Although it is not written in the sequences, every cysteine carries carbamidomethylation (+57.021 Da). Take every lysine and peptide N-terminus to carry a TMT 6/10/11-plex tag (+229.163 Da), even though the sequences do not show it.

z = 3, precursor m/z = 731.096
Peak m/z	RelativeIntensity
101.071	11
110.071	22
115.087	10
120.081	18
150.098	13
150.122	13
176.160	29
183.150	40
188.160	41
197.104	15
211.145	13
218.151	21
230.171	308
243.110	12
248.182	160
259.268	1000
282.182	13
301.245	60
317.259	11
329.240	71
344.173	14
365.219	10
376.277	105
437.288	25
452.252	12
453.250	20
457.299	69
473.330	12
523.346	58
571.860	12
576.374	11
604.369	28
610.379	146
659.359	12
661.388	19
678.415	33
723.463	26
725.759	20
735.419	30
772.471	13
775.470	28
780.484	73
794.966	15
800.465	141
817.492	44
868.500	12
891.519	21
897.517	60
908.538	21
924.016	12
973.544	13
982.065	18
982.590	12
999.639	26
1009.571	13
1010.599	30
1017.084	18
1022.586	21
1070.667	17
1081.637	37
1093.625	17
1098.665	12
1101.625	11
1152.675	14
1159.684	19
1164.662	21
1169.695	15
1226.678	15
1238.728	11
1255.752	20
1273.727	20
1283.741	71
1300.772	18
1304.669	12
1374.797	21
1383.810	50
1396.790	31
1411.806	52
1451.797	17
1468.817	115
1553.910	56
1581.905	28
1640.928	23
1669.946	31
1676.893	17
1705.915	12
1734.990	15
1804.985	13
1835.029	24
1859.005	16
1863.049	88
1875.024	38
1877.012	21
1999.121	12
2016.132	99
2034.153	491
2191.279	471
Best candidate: VQFGRPIAANQGISFK [secure, 99%]
Modifications: only the fixed ones | Theoretical neutral mass: 2190.2679 Da | Intensity explained: 48% | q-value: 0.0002 | From protein: Acyl-CoA dehydrogenase (mmgC, P45857) | Protein positions: 267-282 | Species: Bacillus subtilis | Neutral mass: 2190.266 Da | Residues whose order the peaks leave open: P6-I7
Ion assignments: Imm-Q at 101.071, Imm-F at 120.081, cleaved tag at 230.171, PIA internal at 282.182, a1 at 301.245, b1 at 329.240, y1 at 376.277, b2 at 457.299, y2 at 523.346, a3 at 576.374, b3 at 604.369, y3 at 610.379, b4 at 661.388, y4 at 723.463, y5 at 780.484, b5-NH3 at 800.465, b5 at 817.492, y6-NH3 at 891.519, b6-NH3 at 897.517, y6 at 908.538, b7-NH3 at 1010.599, y7 at 1022.586, a8 at 1070.667, b8-NH3 at 1081.637, y8 at 1093.625, b8 at 1098.665, b9-NH3 at 1152.675, y9 at 1164.662, b9 at 1169.695, a10 at 1255.752, b10 at 1283.741, y11 at 1374.797, a11 at 1383.810, b11 at 1411.806, b12-NH3 at 1451.797, b12 at 1468.817, a13 at 1553.910, b13 at 1581.905, y14 at 1734.990, y15 at 1863.049, prec at 2191.279

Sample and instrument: organism=Bacillus subtilis PY79. Conditions of this sample: strain: PY79; material: mature spores; extract: high pH reversed-phase peptide fraction; fraction: 8. Peptides were generated by digestion with trypsin. The instrument was Orbitrap Fusion.